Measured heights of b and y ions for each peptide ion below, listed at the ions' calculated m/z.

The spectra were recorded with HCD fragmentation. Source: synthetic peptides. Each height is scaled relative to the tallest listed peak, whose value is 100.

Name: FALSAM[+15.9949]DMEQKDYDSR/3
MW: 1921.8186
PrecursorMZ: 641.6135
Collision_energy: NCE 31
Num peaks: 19
175.119 5 y1+
219.113 77 b2+
262.151 100 y2+
332.197 6 b3+
377.178 8 y3+
540.241 22 y4+
586.256 12 y9++
643.770 13 y10++
655.268 25 y5+
717.287 23 y11++
752.806 37 y12++
783.363 16 y6+
796.322 88 y13++
852.864 51 y14++
888.382 14 y15++
911.422 19 y7+
1040.464 14 y8+
1171.505 8 y9+
1286.532 13 y10+

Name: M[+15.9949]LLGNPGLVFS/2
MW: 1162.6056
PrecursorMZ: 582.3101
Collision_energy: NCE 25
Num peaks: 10
106.050 3 y1+
253.118 88 y2+
261.127 6 b2+
352.187 7 y3+
374.211 8 b3+
545.275 15 b5+
619.345 16 y6+
699.349 23 b7+
812.433 79 b8+
911.502 100 b9+

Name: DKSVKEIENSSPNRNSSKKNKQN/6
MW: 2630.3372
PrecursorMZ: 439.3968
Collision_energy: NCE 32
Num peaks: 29
133.061 12 y1+
195.111 3 y3++
244.129 8 b2+
261.119 3 y2+
316.180 2 y5++
331.161 4 b3+
344.187 3 b6++
380.227 2 y6++
389.214 3 y3+
400.729 8 b7++
401.890 1 y10+++
423.743 2 y7++
430.230 9 b4+
439.904 6 y11+++
465.251 8 b8++
472.255 100 y12+++
501.266 10 y13+++
503.257 6 y4+
522.272 9 b9++
524.281 2 y9++
530.276 7 y14+++
558.325 3 b5+
565.788 3 b10++
568.291 1 y15+++
631.352 6 y5+
659.353 3 y11++
687.367 7 b6+
707.879 4 y12++
929.494 2 b8+

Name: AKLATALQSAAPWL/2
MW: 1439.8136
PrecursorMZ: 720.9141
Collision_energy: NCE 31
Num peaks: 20
132.102 8 y1+
200.139 4 b2+
313.223 3 b3+
318.181 23 y2+
384.261 4 b4+
415.234 100 y3+
478.282 2 b10++
485.308 4 b5+
486.271 12 y4+
513.801 2 b11++
556.345 6 b6+
557.308 2 y5+
562.327 2 b12++
655.367 6 b13++
669.429 6 b7+
797.488 6 b8+
884.520 5 b9+
955.557 11 b10+
1026.594 49 b11+
1309.726 3 b13+

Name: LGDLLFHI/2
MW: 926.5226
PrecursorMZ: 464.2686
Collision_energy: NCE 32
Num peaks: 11
132.102 11 y1+
171.113 23 b2+
269.161 100 y2+
286.140 52 b3+
399.224 15 b4+
416.229 40 y3+
529.313 17 y4+
642.397 13 y5+
757.424 20 y6+
796.435 8 b7+
814.446 56 y7+